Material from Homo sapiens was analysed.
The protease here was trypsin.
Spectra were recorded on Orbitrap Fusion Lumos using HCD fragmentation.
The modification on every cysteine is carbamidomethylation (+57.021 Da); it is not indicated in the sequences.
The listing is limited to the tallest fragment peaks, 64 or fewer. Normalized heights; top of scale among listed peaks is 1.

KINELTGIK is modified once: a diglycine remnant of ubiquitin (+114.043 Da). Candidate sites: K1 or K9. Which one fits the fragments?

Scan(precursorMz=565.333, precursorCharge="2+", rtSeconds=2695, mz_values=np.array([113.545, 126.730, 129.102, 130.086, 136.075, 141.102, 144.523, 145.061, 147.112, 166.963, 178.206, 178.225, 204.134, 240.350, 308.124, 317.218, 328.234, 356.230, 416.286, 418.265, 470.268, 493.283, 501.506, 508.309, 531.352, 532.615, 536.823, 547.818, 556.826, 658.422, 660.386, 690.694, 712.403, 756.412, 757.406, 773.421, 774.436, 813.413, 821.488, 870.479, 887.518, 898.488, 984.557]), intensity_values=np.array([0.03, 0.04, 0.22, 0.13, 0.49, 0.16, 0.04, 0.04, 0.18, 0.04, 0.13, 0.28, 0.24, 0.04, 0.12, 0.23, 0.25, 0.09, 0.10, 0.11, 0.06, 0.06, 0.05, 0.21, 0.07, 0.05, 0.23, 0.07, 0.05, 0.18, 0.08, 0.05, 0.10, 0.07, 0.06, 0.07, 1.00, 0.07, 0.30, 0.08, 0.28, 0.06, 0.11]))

Take y1 at 147.112, y3 at 317.218 and y8 at 887.518: this evidence fits K1 and not K9. The site is K1: K(gg)INELTGIK.

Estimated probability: 0.99
Assignments:
y1-H2O	129.102
y1-NH3	130.086
y1	147.112
y3	317.218
a2	328.234
b2	356.230
y4	418.265
b3	470.268
y5	531.352
precursor-NH3++	556.826
y6	660.386
b5	712.403
y7-H2O	756.412
y7-NH3	757.406
y7	774.436
b7	870.479
y8	887.518